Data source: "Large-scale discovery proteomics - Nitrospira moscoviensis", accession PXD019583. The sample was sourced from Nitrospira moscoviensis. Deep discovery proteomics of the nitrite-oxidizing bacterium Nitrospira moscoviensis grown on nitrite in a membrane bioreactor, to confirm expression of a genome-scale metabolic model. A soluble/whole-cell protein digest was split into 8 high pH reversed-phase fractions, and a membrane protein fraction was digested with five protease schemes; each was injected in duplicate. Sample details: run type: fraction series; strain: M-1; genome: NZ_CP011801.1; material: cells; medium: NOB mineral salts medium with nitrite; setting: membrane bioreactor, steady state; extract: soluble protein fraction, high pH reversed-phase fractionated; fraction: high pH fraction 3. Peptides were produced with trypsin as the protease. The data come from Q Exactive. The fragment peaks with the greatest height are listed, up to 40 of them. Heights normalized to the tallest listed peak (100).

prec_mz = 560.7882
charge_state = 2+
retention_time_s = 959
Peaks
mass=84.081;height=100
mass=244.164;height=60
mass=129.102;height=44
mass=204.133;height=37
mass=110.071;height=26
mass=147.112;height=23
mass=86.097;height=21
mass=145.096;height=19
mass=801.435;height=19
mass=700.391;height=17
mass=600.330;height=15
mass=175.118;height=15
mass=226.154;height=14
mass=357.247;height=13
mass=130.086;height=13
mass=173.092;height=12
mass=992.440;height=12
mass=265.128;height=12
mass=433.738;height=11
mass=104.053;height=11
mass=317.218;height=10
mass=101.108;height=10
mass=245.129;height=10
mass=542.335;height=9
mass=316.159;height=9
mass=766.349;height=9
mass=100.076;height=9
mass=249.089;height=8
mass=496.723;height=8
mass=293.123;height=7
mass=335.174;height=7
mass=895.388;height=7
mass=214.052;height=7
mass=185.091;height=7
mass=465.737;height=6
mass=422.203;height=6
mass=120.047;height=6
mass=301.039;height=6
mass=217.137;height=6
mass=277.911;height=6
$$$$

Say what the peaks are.
84.081 → Imm-K-17
86.097 → Imm-L/I
101.108 → Imm-K
104.053 → Imm-M
129.102 → y1-18
130.086 → y1-17
145.096 → a2
147.112 → y1
173.092 → b2
226.154 → y2-18
244.164 → y2
357.247 → y3
465.737 → y9-18^2
542.335 → y5
700.391 → y7
801.435 → y8

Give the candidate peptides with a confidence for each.
ATM(ox)TGTGQLPK - 0.90